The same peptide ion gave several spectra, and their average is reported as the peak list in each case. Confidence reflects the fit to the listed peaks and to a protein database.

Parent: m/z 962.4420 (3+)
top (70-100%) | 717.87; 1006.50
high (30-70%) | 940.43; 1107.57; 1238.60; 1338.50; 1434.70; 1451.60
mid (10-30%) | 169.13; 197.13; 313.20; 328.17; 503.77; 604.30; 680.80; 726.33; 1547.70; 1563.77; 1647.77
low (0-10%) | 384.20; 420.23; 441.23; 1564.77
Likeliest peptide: AIQAGYSQDDEC[Carbamidomethyl]IPVMTPSNMTSTIR
Conf.: 0.90
Mods: carbamidomethylation on C12; Calculated mass: 2884.3041 Da; Backbone bonds with an ion: 9 of 25
Peak assignments: 1006.50 is y9, 503.77 is y9²⁺, 1107.57 is y10, 1238.60 is y11, 1434.70 is y13, 717.87 is y13²⁺, 1547.70 is y14, 313.20 is b3, 384.20 is b4, 441.23 is b5, 604.30 is b6, 1338.50 is b12, 1451.60 is b13, 726.33 is b13²⁺, 1647.77 is b15, 940.43 is b17²⁺

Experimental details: The analysed material came from Rattus norvegicus. Dissociation method: CID. MS2 resolution: low (0.5 m/z tolerance).